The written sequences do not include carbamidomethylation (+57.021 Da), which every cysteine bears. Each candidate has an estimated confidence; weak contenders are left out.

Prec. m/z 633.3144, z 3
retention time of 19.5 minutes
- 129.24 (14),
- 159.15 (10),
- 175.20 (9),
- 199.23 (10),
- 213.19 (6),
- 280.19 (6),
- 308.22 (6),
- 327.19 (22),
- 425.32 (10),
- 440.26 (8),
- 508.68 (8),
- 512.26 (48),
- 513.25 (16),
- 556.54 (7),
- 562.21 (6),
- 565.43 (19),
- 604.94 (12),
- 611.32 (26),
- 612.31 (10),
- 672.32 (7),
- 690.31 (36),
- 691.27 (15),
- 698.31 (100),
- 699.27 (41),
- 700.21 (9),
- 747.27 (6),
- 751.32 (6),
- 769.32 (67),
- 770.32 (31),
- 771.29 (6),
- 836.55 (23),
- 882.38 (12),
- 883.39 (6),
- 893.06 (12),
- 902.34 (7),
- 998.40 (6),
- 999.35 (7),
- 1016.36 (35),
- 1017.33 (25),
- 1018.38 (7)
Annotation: 175.20 -> y1+ +R | 425.32 -> y3+ +SY | 213.19 -> y3++ | 512.26 -> y4+ +S | 611.32 -> y5+ +V | 698.31 -> y6+ +S | 769.32 -> y7+ +A | 882.38 -> y8+ +L | 604.94 -> y11++ +PN[Deamidated]N | 690.31 -> b6+ | 902.34 -> b8+ +PN[Deamidated] | 1016.36 -> b9+ +N | 508.68 -> b9++ | 565.43 -> b10++ +L | 751.32 -> y7-H2O+ | 672.32 -> b6-H2O+ | 998.40 -> b9-H2O+ | 999.35 -> b9-NH3+ | 513.25 -> y4+ M+1 | 612.31 -> y5+ M+1 | 691.27 -> b6+ M+1 | 699.27 -> y6+ M+1 | 770.32 -> y7+ M+1 | 883.39 -> y8+ M+1 | 1017.33 -> b9+ M+1
Best match: KPFSTEPN[Deamidated]NLASVSSYR (prob. 65%) or KPFSTEPNN[Deamidated]LASVSSYR (prob. 30%)
The fragments leave the site open.
Observed mass: 1896.921 Da

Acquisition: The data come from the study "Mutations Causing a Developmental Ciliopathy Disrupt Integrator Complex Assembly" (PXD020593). Species in the dataset: Drosophila melanogaster and Homo sapiens. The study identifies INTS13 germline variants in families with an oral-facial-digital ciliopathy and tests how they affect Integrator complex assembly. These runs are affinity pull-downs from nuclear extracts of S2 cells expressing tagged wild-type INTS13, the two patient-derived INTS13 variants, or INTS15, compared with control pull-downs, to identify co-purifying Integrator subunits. Protein digestion was performed with trypsin. Acquisition instrument: Orbitrap Fusion. Fragment tolerance: 0.5 m/z.